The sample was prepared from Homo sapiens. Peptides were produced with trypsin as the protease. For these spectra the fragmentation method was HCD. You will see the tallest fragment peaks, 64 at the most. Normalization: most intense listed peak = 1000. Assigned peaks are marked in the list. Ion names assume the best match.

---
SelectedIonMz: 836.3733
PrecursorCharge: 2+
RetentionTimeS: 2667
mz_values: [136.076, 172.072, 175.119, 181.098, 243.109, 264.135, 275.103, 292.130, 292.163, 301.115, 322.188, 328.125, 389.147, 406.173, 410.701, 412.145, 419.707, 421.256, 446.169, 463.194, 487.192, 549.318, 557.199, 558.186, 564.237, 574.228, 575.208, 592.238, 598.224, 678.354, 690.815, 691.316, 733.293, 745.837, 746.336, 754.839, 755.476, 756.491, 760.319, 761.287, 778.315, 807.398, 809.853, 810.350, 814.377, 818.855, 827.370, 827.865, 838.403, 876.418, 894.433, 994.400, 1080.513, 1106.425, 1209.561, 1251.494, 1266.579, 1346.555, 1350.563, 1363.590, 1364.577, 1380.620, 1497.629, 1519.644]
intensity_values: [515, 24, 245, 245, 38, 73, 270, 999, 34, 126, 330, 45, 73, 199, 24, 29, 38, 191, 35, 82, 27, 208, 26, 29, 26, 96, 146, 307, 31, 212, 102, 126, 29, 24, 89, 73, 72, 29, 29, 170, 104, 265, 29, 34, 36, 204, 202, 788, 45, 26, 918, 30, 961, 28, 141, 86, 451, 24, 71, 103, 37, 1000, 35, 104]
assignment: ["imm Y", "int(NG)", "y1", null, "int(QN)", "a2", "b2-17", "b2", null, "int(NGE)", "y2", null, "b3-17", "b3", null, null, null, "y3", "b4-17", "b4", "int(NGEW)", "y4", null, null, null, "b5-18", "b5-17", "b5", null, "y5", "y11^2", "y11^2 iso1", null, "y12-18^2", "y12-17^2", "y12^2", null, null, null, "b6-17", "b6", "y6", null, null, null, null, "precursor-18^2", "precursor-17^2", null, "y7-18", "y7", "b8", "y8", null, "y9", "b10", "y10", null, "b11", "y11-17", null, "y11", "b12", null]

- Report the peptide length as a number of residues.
  Length: 13 residues.

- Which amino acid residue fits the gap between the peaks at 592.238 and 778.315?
  The gap comes to 186.077. The residue that fits is tryptophan (W), residue mass 186.079.

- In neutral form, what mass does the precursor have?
  1670.732 Da, obtained as 2 × (m/z − 1.00728).

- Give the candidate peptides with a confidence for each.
  YQNGEWSEEQVFR, high

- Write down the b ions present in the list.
  b2, b3, b4, b5, b6, b8, b10, b11 and b12.

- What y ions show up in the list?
  y1, y2, y3, y4, y5, y6, y7, y8, y9, y10, y11 and y12.

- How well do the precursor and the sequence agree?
  Expected m/z 836.3735; deviation -0.3 ppm.

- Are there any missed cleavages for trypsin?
  No, none.